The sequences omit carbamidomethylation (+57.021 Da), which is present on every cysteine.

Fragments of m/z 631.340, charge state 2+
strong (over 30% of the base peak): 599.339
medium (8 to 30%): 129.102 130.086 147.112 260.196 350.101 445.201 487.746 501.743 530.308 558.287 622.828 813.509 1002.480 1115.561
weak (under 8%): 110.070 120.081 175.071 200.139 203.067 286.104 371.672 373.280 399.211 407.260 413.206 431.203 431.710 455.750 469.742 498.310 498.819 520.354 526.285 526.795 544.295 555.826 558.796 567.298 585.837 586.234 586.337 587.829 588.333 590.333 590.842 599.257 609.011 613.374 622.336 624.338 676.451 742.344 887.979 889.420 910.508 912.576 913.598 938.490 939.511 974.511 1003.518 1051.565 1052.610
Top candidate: SDM[Oxidation]VHRFLLK, probability 0.99
Modified residues: oxidation on M3 | Intensity explained: 74% | Bond coverage: 9 of 9 | Protein match: Endoplasmic reticulum aminopeptidase 1 (ERAP1, Q9NZ08) | Measured neutral mass: 1260.665 Da | Order not shown by the fragments: none
Peak labels:
110.070  Imm-H
120.081  Imm-F
129.102  y1-18
130.086  y1-17
147.112  y1
175.071  a2
203.067  b2
260.196  y2
286.104  b3-64
350.101  b3
371.672  b6^2
373.280  y3
407.260  y6^2
445.201  b7^2
498.310  y8-64^2
501.743  b8^2
520.354  y4
530.308  y8^2
555.826  y9-64^2
558.287  b9^2
586.234  b5
587.829  y9^2
588.333  y9^2 13C
599.339  p-64^2
622.336  p-18^2
622.828  p-17^2
676.451  y5
813.509  y6
912.576  y7
1002.480  b8
1051.565  b9-64
1115.561  b9

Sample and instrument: Source species: Homo sapiens. Peptides were produced with trypsin as the protease. Fragmented using HCD.